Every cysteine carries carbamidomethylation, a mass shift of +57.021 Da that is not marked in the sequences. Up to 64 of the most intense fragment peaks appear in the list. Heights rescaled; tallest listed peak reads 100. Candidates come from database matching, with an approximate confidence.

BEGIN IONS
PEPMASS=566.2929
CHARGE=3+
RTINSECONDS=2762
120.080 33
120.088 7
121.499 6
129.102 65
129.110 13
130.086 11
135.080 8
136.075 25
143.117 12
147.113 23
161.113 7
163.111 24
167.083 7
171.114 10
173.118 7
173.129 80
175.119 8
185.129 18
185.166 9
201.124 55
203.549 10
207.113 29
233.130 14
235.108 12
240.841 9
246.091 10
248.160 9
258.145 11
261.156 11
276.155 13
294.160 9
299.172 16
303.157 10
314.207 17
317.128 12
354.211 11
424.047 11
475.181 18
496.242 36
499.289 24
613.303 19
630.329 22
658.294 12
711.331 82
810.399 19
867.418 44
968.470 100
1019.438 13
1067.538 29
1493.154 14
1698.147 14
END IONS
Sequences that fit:
#1 SLIANMVTGVSQGYEK (prob. 99%)
Calculated mass: 1695.8502 Da
Explained intensity: 67%
Bonds covered: 11 of 15
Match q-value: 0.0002
Protein match: Large ribosomal subunit protein uL6 (rplF, B0MGV2)
Order not fixed by the main ion series: S1-L2, A4-N5, S11-Q12, G13-Y14
Labelled peaks:
* 147.11 = y(1)
* 276.16 = y(2)
* 496.24 = y(4)
* 711.33 = y(6)
* 810.40 = y(7)
* 867.42 = y(8)
* 968.47 = y(9)
* 1067.54 = y(10)
* 201.12 = b(2)
* 314.21 = b(3)
* 499.29 = b(5)
* 630.33 = b(6)
* 129.10 = y(1)-H2O
* 130.09 = y(1)-NH3
* 258.15 = y(2)-H2O
* 613.30 = b(6)-NH3
* 173.13 = a(2)
* 185.13 = IA internal
* 246.09 = NM internal
* 299.17 = IAN internal
* 317.13 = ANM internal
* 136.08 = Imm-Y

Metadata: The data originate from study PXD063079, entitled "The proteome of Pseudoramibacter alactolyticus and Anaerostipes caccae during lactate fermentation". The study covers Anaerostipes caccae and Pseudoramibacter alactolyticus. Recorded for this sample: material: cells; time: mid-exponential phase. The peptides come from proteins digested with trypsin. Instrument used: Q Exactive. Fragmentation used: HCD.